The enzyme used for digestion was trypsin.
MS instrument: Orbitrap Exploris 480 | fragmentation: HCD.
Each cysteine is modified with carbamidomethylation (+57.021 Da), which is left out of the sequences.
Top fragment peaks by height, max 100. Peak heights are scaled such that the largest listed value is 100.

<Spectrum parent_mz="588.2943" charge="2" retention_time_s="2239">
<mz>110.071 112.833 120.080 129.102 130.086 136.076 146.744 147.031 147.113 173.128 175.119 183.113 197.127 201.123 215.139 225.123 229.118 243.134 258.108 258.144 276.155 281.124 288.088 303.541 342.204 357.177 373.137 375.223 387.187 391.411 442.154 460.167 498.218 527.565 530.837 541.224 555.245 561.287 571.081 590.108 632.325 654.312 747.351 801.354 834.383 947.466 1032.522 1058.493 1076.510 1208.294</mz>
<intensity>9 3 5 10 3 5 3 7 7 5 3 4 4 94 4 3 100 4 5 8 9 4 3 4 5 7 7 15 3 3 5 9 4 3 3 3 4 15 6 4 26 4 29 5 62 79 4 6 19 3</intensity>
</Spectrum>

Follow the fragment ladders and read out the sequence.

The precursor sits at m/z 588.2943 with charge 2+, so the neutral mass is 1174.574 Da.

For the y series, read from the C-terminus and start from water plus a proton (19.018):
y1 147.113: +128.095 = K
y2 276.155: +129.042 = E
y3 375.223: +99.068 = V
y? 561.287: +186.064 = perhaps W, or A + D, or E + G (order unknown)
y? 632.325: +71.038 = A
y? 747.351: +115.026 = D
y? 834.383: +87.032 = S
y? 947.466: +113.083 = L/I
y? 1076.510: +129.044 = E
Spacing between the final y ion and MH+: 99.07 = V

For the b series, read from the N-terminus and start from a proton (1.007):
b2 229.118: +228.111 = perhaps D + L/I, or E + V, or M + P (order unknown)
b3 342.204: +113.086 = L/I
b? 801.354: +459.150 = an open gap
From the last b ion to the whole peptide (MH+ - H2O): 356.22 = an open gap

Sequence with mass gaps: VELSDA{186.064}VEK. L stands for leucine or isoleucine, which have the same mass.

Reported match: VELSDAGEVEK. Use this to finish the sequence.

186.064 = GE (calculated 186.064)
The whole peptide comes to 1174.572 Da, against 1174.574 measured.

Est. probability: 0.99
Fragment assignments: 129.102: y1-H2O, 130.086: y1-NH3, 147.113: y1, 201.123: a2, 215.139: internal-EL-CO, 225.123: internal-EL-H2O, 229.118: b2, 243.134: internal-EL, 258.108: internal-AGE, 258.144: y2-H2O, 276.155: y2, 342.204: b3, 357.177: internal-AGEV, 373.137: internal-DAGE, 375.223: y3, 387.187: internal-LSDA, 561.287: y5, 632.325: y6, 654.312: b7-H2O, 747.351: y7, 801.354: b8, 834.383: y8, 947.466: y9, 1058.493: y10-H2O, 1076.510: y10